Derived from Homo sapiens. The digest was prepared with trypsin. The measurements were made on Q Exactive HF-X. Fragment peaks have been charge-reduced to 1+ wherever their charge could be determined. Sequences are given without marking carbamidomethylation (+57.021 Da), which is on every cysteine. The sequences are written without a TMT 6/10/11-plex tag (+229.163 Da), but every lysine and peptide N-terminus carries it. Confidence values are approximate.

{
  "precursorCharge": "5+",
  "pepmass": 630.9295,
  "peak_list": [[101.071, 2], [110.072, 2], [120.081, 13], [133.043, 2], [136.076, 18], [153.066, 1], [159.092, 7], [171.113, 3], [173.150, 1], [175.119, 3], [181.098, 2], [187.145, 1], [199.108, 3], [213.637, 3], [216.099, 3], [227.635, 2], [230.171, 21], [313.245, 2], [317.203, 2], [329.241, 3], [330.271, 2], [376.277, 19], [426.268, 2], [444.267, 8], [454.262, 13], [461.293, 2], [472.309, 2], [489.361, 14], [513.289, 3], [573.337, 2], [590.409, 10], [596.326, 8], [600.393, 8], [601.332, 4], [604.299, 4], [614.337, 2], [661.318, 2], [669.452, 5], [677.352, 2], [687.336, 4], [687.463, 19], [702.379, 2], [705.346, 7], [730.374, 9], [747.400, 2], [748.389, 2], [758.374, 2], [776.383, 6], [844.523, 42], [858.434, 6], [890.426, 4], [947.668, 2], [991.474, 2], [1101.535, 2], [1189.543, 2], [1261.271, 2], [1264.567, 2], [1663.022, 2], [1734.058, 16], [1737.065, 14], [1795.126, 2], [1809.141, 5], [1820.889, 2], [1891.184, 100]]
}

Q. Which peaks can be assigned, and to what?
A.
133.043 immonium C(cam)
136.076 immonium Y
230.171 intact tag
329.241 b1
376.277 y1
444.267 b2
489.361 y2
590.409 y3
604.299 b3
669.452 y4-18
677.352 a4
687.336 b4-18
687.463 y4
705.346 b4
748.389 a5
758.374 b5-18
776.383 b5
890.426 b6
991.474 b7
1189.543 b9-17

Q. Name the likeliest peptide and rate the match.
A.
1. VDCTANTNTCNKYGVSGYPTLK	very strong

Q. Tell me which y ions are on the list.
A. y1, y2, y3 and y4.